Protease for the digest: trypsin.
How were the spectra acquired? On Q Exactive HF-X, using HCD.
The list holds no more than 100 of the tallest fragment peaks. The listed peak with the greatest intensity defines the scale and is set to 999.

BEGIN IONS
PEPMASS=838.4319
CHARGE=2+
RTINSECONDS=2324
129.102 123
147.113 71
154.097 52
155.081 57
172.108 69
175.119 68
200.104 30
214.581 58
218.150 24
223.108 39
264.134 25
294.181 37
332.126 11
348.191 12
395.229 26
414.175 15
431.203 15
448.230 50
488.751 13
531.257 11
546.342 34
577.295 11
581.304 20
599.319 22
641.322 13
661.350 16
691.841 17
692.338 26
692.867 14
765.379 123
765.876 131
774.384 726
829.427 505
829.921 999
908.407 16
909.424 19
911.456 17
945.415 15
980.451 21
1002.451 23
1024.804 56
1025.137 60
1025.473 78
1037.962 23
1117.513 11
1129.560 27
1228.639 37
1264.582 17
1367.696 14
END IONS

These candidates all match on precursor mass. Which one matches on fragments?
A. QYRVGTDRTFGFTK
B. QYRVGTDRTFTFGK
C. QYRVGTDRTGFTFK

Choice C (QYRVGTDRTGFTFK).

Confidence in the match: 0.99
Ions assigned:
- y1, 147.113
- y2, 294.181
- y3, 395.229
- y5, 599.319
- y10, 1129.560
- y11, 1228.639
- y12 2+, 692.867
- b3, 448.230
- b8 2+, 488.751
- b11 2+, 641.322
- b12 2+, 691.841
- b13 2+, 765.379
- y1-H2O, 129.102
- y5-H2O, 581.304
- y12-NH3, 1367.696
- b3-NH3, 431.203
- a2, 264.134
- prec-H2O 2+, 829.427
- prec-NH3 2+, 829.921
- b12 2+ M+1, 692.338
- b13 2+ M+1, 765.876